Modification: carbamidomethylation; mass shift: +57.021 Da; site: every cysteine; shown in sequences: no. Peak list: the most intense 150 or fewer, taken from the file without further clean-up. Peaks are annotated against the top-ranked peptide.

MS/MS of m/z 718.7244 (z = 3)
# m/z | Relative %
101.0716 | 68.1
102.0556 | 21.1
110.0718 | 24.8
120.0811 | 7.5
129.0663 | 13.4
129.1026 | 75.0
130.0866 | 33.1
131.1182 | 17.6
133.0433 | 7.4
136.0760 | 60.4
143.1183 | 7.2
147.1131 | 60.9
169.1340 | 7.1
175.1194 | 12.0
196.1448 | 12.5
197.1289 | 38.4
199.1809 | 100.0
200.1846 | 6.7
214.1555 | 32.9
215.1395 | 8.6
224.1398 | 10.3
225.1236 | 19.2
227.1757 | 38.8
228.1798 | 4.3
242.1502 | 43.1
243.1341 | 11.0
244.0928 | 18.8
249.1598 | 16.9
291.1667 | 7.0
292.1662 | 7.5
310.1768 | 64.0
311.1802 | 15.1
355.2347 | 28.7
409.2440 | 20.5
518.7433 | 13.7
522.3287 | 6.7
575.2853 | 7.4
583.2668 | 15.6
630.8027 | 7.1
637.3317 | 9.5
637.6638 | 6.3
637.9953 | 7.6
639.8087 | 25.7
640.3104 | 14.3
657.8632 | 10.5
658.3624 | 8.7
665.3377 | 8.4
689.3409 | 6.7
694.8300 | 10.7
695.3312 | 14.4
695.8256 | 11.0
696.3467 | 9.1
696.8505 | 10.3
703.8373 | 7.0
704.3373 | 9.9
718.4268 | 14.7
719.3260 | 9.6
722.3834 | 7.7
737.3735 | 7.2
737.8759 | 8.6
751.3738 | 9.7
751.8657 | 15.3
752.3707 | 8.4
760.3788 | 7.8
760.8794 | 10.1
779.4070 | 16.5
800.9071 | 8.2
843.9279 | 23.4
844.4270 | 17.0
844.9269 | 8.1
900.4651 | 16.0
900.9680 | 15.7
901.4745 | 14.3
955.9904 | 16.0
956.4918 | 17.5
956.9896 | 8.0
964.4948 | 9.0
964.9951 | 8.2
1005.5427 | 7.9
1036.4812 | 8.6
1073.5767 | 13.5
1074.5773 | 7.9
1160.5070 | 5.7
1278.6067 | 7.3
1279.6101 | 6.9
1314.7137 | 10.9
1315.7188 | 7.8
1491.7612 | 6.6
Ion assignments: y1 +K (147.11), y2 +Y (310.18), y3 +V (409.24), y4 +I (522.33), y8 (1073.58), y11 +GAI (1314.71), y11++ (657.86), y12++ +E (722.38), y13++ +N (779.41), y14++ +E (843.93), y15++ +I (900.47), y16++ +Q (964.49), b2 +IL (227.18), b3 +Q (355.23), y1-H2O (129.10), y1-NH3 (130.09), y2-H2O (292.17), y16-NH3++ (955.99), a2 (199.18), internal GA (129.07), internal LQ-CO (214.16), internal IE-CO (215.14), internal IE-H2O (225.12), internal LQ (242.15), internal IE (243.13), internal EN (244.09), imm. Q (101.07), imm. E (102.06), imm. H (110.07), imm. Y (136.08), a2 M+1 (200.18), b2 M+1 (228.18), y2 M+1 (311.18), y11++ M+1 (658.36), y14++ M+1 (844.43), y14++ M+2 (844.93), y15++ M+1 (900.97), y15++ M+2 (901.47), y16-NH3++ M+1 (956.49), y16-NH3++ M+2 (956.99), y16++ M+1 (965.00), y8 M+1 (1074.58), y11 M+1 (1315.72)
Top candidate: ILQIENEGAIHREEIVYK
Chance of being right: 99%
Other candidates: none close
Intensity explained: 68%
Cleavages seen: 11 of 17
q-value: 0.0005
Organism: Equus caballus
Order not fixed by the main ion series: G8-I10, H11-E14

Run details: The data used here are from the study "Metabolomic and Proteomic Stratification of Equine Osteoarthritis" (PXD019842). In terms of species, the sample is from Equus caballus. Sample conditions: material: synovial fluid; extract: native (no depletion). The proteins had been digested by trypsin. The mass spectrometer used for acquisition was Q Exactive.